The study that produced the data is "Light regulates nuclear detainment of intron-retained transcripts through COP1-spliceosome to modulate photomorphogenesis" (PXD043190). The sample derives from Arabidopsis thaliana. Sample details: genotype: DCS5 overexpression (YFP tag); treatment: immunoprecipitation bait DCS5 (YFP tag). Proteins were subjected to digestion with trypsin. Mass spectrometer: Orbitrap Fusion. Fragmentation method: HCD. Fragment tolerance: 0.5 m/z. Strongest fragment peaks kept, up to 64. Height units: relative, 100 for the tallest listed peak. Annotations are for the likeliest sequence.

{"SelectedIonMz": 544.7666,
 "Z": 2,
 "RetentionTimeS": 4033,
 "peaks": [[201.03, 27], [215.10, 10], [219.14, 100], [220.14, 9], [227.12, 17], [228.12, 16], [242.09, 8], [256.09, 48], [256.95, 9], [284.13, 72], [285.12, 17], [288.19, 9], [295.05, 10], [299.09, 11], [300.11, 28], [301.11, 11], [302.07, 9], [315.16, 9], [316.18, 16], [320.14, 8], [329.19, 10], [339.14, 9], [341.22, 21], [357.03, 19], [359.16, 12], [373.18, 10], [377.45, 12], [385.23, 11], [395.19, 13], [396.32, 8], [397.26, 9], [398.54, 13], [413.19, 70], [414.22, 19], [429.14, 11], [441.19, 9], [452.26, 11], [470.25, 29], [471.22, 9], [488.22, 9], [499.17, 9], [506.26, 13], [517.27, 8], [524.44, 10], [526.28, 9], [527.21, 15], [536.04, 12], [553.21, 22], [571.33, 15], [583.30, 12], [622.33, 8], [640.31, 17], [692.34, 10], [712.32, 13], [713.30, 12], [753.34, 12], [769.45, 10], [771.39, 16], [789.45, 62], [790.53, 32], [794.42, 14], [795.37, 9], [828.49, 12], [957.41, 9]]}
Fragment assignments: 219.14 is y2, 320.14 is y3, 506.26 is y5, 692.34 is y6, 789.45 is y7, 300.11 is b3, 397.26 is b4, 583.30 is b5, 712.32 is b6, 769.45 is b7, 957.41 is b9, 359.16 is y4-H2O, 536.04 is precursor-H2O++, 790.53 is y7 13C
Sequence: GLEPWEGTSL [very strong, 99%]
PTMs: none; Chemical formula: C49H73N11O17; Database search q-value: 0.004; Protein match: Hyperosmolality-gated Ca2+ permeable channel 3.1 (OSCA3.1, Q9C8G5); Protein positions: 45-54; Protein's organism: Arabidopsis thaliana; Precursor neutral mass: 1087.519 Da; Stretches of unproven order: G1-E3